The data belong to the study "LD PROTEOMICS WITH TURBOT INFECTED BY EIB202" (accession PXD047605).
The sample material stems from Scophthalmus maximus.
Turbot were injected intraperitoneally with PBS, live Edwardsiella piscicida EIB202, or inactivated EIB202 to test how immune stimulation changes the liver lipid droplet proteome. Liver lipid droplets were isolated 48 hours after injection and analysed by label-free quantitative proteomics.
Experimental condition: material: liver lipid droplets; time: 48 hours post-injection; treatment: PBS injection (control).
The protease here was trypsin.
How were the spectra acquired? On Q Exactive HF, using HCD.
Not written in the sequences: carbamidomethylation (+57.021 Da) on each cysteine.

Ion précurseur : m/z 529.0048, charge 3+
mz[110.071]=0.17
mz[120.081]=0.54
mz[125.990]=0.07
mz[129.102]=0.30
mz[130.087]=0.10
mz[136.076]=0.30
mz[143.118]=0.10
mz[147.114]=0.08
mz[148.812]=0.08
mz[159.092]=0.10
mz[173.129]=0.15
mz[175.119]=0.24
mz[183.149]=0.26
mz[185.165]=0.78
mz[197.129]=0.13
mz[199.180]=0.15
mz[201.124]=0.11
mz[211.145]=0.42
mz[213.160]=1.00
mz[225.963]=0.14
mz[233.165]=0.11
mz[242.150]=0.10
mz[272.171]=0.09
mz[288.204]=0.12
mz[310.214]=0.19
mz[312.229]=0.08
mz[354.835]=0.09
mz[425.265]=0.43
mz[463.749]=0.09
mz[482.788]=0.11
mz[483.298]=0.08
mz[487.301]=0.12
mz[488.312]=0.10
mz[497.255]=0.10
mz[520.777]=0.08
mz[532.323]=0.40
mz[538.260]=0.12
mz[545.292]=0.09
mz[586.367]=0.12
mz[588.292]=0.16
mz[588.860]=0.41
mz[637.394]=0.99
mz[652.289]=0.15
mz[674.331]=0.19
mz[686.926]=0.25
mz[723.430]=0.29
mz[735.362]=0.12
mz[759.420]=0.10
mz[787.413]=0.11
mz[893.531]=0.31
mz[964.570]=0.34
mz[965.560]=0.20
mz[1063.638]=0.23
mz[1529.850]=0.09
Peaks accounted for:
175.119 y1
288.204 y2
487.301 y4
586.367 y5
723.430 y6
893.531 y8
964.570 y9
482.788 y9^2+
1063.638 y10
532.323 y10^2+
588.860 y11^2+
637.394 y12^2+
425.265 y12^3+
686.926 y13^2+
213.160 b2
312.229 b3
185.165 a2
183.149 int. PL-28
197.129 int. VP
211.145 int. PL
242.150 int. QL
310.214 int. VPL
110.071 imm(H)
Call: LVVPLVAGLHVAQLR (0.99)
Modified residues: none | Calculated monoisotopic mass: 1583.9875 Da | Mass error: +3.2 ppm | Cleavages seen: 11 of 14